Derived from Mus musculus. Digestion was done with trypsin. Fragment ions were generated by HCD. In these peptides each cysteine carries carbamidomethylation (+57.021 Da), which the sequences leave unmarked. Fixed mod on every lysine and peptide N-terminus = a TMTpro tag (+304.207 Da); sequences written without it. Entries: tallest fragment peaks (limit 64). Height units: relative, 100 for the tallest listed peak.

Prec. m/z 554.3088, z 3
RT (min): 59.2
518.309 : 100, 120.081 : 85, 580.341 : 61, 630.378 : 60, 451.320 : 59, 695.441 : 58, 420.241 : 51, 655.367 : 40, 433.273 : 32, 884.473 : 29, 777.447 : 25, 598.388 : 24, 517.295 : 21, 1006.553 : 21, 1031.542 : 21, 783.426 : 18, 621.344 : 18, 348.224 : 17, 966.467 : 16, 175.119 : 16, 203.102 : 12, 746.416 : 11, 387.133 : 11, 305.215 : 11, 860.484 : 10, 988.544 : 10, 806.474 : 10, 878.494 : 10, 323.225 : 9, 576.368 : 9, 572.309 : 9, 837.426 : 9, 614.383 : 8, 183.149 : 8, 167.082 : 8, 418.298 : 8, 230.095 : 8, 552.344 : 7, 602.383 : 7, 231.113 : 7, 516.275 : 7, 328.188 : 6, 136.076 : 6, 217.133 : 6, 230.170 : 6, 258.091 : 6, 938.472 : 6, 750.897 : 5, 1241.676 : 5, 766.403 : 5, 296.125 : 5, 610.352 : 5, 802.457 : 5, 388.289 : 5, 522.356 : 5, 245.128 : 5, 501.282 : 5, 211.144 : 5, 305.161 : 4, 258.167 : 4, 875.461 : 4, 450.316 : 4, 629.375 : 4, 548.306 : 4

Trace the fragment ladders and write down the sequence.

The precursor has m/z 554.3088 and charge 3+, which gives a neutral mass of 1659.905 Da.

y series, reading in from the C-terminus, initial value water plus a proton (19.018):
y1 175.119: +156.101 = R
y? 518.309: +343.190 = a gap, left open
y? 655.367: +137.058 = H
y? 783.426: +128.059 = Q
y? 884.473: +101.047 = T
y? 1031.542: +147.069 = F
y? 1241.676: +210.134 = perhaps L/I + P (order unknown)
Between the last y ion and the whole peptide (MH+): 419.24 = D with the terminal +304.21

b ladder, read from the N-terminal end, beginning with a proton (1.007):
b1 420.241: +419.234 = D with the terminal +304.21
b2 517.295: +97.054 = P
b3 630.378: +113.083 = L/I
b4 777.447: +147.069 = F
b5 878.494: +101.047 = T
b6 1006.553: +128.059 = Q

What the steps support is DPLFTQH[343.190]R; they leave the rest open. I and L are not distinguished.

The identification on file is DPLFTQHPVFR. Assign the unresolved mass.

The gap of 343.190 is PVF, calculated 343.190.
Calculated mass 1659.906 Da; observed 1659.905 Da.

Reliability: near certain, 99%
Fragment assignments:
ion	m/z
immonium F	120.081
y1	175.119
internal-PL-CO	183.149
internal-PL	211.144
y2-NH3	305.161
whole tag	305.215
y5 2+	328.188
b1	420.241
y4-NH3	501.282
y8 2+	516.275
b2	517.295
y4	518.309
precursor-H2O 3+	548.306
b7 2+	572.309
a3	602.383
y10 2+	621.344
b3	630.378
y5	655.367
y6-NH3	766.403
b4	777.447
y6	783.426
b5-H2O	860.484
b5	878.494
y7	884.473
b6-H2O	988.544
b6	1006.553
y8	1031.542
y10	1241.676